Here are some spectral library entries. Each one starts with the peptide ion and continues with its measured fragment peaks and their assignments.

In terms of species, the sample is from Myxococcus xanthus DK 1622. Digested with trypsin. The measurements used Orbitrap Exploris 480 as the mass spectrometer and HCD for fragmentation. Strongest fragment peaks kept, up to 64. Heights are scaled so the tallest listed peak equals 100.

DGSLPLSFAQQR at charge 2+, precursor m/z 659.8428
260.088,42 <b3>
261.160,15
263.102,3
267.150,3
298.177,3 <internal-SLP>
303.179,3 <y2>
327.166,8
345.178,4 <a4>
348.155,7
350.135,4
355.161,10 <b4-H2O>
373.175,3 <b4>
377.203,4
422.213,3
422.711,6
431.237,3 <y3>
447.225,3
452.219,2 <b5-H2O>
465.256,4
473.760,34 <y8++>
502.274,8 <y4>
508.255,4
530.310,4
530.800,3
560.294,3
561.292,3
595.313,4
603.300,3
637.297,3
642.355,5
649.343,10 <y5>
651.328,3 <p-NH3++>
736.375,34 <y6>
747.374,2
758.373,5
759.386,3
773.400,6
795.354,7
796.358,9
816.922,3
824.448,3
843.409,9
844.414,16
849.459,11 <y7>
872.428,15
873.416,9
888.966,2
893.378,3
910.380,8
911.385,14
929.490,3 <y8-NH3>
946.512,100 <y8>
957.497,4
971.496,8
972.485,4
976.506,2
1040.451,3
1057.450,11
1058.454,34
1059.441,15
1060.496,4
1118.550,5
1205.525,6
1206.548,3
Chance of being right: 0.99

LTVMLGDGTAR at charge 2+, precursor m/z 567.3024
251.176,3
258.145,1
268.203,2
273.132,1
278.115,1
287.144,1
296.153,2
296.197,56 <b3-H2O>
301.131,3
314.158,2
314.207,10 <b3>
315.215,1
316.131,1
328.167,1
332.166,7 <internal-TVM>
344.200,4 <internal-VML>
345.186,2 <y7++>
347.204,2 <y3>
369.250,5
382.268,1
404.159,2
404.226,31 <y4>
409.284,2
410.702,3 <y8++>
417.252,4 <a4>
427.231,4
434.205,1
441.254,4
445.248,10 <b4>
459.261,2
460.239,2 <y9++>
501.275,1
513.308,1
519.251,8 <y5>
520.266,1
530.343,2
540.321,3 <b5-H2O>
558.299,3 <p-H2O++>
559.253,3 <y6-NH3>
576.153,1
576.186,1
576.274,100 <y6>
587.315,8
664.348,2
672.340,2
689.238,2
689.358,92 <y7>
777.425,3
814.440,1
820.234,2
820.399,94 <y8>
833.458,3
876.489,1
889.524,1
890.522,3
891.527,4
905.504,2
919.468,62 <y9>
996.523,3
1004.615,2
1020.515,14 <y10>
1030.508,3
1031.494,1
1034.543,2
Chance of being right: 0.99